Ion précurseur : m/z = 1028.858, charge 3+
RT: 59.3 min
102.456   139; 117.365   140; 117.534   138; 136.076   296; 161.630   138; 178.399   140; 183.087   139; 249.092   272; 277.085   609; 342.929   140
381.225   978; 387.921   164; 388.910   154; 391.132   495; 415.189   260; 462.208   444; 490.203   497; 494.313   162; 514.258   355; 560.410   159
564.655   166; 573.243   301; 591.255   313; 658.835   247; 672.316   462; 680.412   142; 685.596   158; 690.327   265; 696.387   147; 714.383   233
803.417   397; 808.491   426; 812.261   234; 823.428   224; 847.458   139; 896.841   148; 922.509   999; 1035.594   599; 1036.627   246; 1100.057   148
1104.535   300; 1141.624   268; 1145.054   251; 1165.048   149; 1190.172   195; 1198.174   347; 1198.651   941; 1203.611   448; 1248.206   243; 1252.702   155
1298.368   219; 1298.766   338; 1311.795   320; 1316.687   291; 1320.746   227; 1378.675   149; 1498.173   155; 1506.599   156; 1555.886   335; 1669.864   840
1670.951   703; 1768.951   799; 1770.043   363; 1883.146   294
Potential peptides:
1. M(ox)ENVTVLGEDVIVNDELYLNGASVLPHK (probable)
Mods: oxidation on M1; Calculated monoisotopic mass: 3083.5485 Da; Backbone bonds with an ion: 12 of 27; Protein: Mannose-1-phosphate guanylyltransferase catalytic subunit beta (GMPPB, Q9Y5P6); Location: 320-347; Taxon: Homo sapiens
Annotated peaks:
y9+ 922.509
y3+ 381.225
y11+ 1198.651
y15+ 1669.864
y16+ 1768.951
b2+ 277.085
y10+ 1035.594
b4+ 490.203
b3+ 391.132
a4+ 462.208
b5+ 591.255
b5-H2O+ 573.243
Y immonium 136.076
a2+ 249.092
y4+ 494.313
y6+ 680.412

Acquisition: Source organism: Homo sapiens. The protease used was trypsin. Fragmentation | HCD.